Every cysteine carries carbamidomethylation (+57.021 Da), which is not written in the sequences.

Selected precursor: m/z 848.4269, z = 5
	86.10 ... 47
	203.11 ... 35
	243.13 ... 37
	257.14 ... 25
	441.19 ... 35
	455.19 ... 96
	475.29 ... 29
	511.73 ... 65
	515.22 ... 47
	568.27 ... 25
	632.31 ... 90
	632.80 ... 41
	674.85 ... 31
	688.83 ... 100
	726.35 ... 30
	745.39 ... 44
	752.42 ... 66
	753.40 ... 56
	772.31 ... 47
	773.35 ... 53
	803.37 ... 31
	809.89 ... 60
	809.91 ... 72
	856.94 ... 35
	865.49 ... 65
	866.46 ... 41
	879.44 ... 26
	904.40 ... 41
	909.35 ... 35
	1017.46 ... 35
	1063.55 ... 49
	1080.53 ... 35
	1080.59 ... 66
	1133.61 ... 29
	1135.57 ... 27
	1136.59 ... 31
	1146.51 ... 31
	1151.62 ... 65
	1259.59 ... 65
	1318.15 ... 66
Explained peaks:
  475.29 y4
  865.49 y7 +LYN
  1080.59 y9 +NT
  1151.62 y10 +A
  515.22 b4
  772.31 b6 +PC
  909.35 b7 +H
  455.19 b7^2
  511.73 b8^2 +I
  568.27 b9^2 +I
  632.31 b10^2 +Q
  688.83 b11^2 +I
  745.39 b12^2 +L
  809.91 b13^2 +E
  866.46 b14^2 +I
  1318.15 b22^2
  1063.55 y9-NH3
  1133.61 y10-H2O
  1136.59 y20-NH3^2
  243.13 int. LE
Candidate: DRNEPCHIIQILEIMSAVRDEDPLELANTLYNNTIK [90%]
Calculated mass: 4237.1147 Da
Precursor mass error: -3.9 ppm
Cleavages seen: 15 of 35
Protein: Deoxyribonuclease TATDN1 (TATDN1, Q6P1N9)
Position in protein: 256-291

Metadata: The sample is from Homo sapiens. Shotgun proteome profiling of a human induced pluripotent stem cell line using a long monolithic silica C18 column without prefractionation. Replicate injections were measured to build a protein database; no experimental comparison is designed. Sample conditions: material: induced pluripotent stem cells; strain: 32R1-P32. The protease used was trypsin. Spectrometer: TripleTOF 5600.